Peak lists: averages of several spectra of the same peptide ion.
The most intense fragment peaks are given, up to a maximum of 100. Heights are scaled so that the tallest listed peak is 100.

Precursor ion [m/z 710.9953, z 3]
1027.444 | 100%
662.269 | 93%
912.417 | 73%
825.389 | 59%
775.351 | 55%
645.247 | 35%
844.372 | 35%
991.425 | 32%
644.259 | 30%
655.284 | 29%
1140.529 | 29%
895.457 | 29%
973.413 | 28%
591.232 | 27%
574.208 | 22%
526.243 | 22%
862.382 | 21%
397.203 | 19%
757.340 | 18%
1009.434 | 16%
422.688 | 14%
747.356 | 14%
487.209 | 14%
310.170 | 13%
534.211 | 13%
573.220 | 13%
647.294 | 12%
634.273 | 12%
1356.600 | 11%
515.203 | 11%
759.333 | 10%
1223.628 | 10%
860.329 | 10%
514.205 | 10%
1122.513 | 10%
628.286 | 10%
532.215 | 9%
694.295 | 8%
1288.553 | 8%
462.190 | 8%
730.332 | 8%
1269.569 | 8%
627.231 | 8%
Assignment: QAFDEAISELDSLGEESYK
Match probability: 0.99
Modifications: none
Theoretical neutral mass: 2129.9641 Da
Explained intensity: 84%
Source protein: 14-3-3-like protein (P29306)
Location: 14-32
Protein's organism: Zea mays
Order not shown by the fragments: Q1-D4, L13-G14, Y18-K19
Labelled peaks: {"1027.444": "y9", "662.269": "b6", "912.417": "y8", "825.389": "y7", "775.351": "b7", "645.247": "b6-17", "844.372": "b8-18", "991.425": "b9", "644.259": "b6-18", "655.284": "y5", "1140.529": "y10", "973.413": "b9-18", "591.232": "b5", "574.208": "b5-17", "526.243": "y4", "862.382": "b8", "397.203": "y3", "757.340": "b7-18", "1009.434": "y9-18", "747.356": "a7", "310.170": "y2", "573.220": "b5-18", "634.273": "a6", "1356.600": "y12", "1122.513": "y10-18", "694.295": "y6-18", "1288.553": "b12-18", "462.190": "b4", "1269.569": "y11"}

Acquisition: Sample source (organism): Zea mays. Tandem mass spectra were obtained by CID.